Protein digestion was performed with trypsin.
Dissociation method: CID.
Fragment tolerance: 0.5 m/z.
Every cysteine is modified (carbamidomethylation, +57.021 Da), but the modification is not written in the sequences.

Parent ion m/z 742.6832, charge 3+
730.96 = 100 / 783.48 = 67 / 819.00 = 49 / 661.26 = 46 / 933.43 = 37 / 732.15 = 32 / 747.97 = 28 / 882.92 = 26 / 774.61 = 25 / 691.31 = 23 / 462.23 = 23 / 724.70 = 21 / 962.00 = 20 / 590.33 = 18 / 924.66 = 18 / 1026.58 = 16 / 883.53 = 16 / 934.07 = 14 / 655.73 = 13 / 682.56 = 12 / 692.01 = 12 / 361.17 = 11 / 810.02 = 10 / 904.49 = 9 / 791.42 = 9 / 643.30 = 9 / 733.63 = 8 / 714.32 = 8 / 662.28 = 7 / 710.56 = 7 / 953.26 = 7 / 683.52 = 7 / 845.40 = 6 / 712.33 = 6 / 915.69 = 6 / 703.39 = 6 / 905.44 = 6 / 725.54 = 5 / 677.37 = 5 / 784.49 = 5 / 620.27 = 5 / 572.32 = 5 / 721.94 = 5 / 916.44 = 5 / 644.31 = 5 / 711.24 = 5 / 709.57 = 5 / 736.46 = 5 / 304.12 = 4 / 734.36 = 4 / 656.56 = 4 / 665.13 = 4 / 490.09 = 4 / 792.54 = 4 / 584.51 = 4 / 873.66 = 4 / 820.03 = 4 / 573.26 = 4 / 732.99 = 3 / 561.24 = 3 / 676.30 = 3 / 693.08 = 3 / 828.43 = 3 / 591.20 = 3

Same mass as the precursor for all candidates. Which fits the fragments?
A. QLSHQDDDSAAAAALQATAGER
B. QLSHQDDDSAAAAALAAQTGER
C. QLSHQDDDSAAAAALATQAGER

B. Matches (b and y ions) = 15 for A, 21 for B and 17 for C.

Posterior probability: 99%
Explained peaks:
304.12 → y2
361.17 → y3
462.23 → y4
572.32 → y5-H2O
590.33 → y5
591.20 → y5 iso1
620.27 → b12++
643.30 → y6-H2O
655.73 → b13++
661.26 → y6
662.28 → y6 iso1
682.56 → b14-H2O++
691.31 → b14++ or b6-H2O
714.32 → y7-H2O
747.97 → b15++
774.61 → b16-H2O++
783.48 → b16++
810.02 → b17-H2O++
819.00 → b17++
828.43 → y8-NH3
845.40 → y8
882.92 → b18++
916.44 → y9
924.66 → b19-H2O++
933.43 → b19++
962.00 → b20++
1026.58 → b21++ or b9